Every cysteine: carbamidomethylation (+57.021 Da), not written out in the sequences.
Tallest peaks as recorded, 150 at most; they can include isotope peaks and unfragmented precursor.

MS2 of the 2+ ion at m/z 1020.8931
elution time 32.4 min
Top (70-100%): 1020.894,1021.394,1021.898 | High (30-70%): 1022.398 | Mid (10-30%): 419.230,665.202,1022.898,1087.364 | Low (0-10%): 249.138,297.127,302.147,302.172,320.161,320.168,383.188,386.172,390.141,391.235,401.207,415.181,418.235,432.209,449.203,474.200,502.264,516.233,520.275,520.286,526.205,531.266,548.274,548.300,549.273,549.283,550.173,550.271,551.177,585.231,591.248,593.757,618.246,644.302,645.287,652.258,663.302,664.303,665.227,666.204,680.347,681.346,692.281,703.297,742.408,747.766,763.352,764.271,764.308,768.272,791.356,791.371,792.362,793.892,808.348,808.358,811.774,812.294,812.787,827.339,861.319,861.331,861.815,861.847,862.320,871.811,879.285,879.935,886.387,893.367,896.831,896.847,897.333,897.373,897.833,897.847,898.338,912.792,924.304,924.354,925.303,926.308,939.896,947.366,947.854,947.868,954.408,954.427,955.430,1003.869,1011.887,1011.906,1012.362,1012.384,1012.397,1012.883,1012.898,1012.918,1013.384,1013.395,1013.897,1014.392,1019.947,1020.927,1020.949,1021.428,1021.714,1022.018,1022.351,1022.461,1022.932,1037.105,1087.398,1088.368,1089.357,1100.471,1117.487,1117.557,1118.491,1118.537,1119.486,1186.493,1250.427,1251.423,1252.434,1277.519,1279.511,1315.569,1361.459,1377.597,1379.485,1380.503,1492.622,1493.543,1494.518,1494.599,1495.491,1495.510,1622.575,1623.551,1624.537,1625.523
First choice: FTAVEDQYYCVDCY[Phospho]K
Match probability: 0.99
Close rivals: -
Mods: phosphorylation on Y14 | Chemical formula: C87H122N19O32PS2 | Share of listed intensity explained: 78% | Protein match: Four and a half LIM domains protein 1 (FHL1, Q13642) | Position in protein: 200-214 | Species: Homo sapiens | Measured neutral mass: 2039.772 Da | Residues whose order the peaks leave open: Y14-K15
Identified fragments:
ion	m/z
prec^2 iso1	1021.39
prec^2	1020.89
prec^2 iso2	1021.90
prec^2 iso3	1022.40
y4	665.20
y7	1087.36
b4	419.23
b5	548.27
y7 iso1	1088.37
y3	550.17
b6	663.30
b7	791.36
y4 iso1	666.20
y6	924.30
y12^2	861.32
y13^2	896.83
b9	1117.49
prec-H2O^2	1011.89
y5	764.27
b9 iso1	1118.49
int TAVE	401.21
y12^2 iso1	861.82
b3	320.16
a4	391.24
b5 iso1	549.27
b8	954.43
b8 iso1	955.43
a5	520.28
b7 iso1	792.36
b3-H2O	302.15
y2	390.14
prec-H2O^2 iso2	1012.88
y13^2 iso1	897.33
y3 iso1	551.18
y8	1250.43
b9 iso2	1119.49
y8 iso2	1252.43
b6 iso1	664.30
b10	1277.52
y14^2 iso1	947.87
y11^2	811.77
y14^2	947.37
prec-H2O^2 iso1	1012.38
y12^2 iso2	862.32
y8 iso1	1251.42
b9-NH3	1100.47
y9-NH3	1361.46
prec-H2O^2 iso3	1013.38
int AVED	415.18
b6-H2O	645.29
y11	1622.58
b5 iso2	550.27
y13^2 iso2	897.83

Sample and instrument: Taxon: Homo sapiens. Experimental condition: strain: HEK293T; material: cell lysate; extract: TiO2 phosphopeptide enrichment. Digest: trypsin.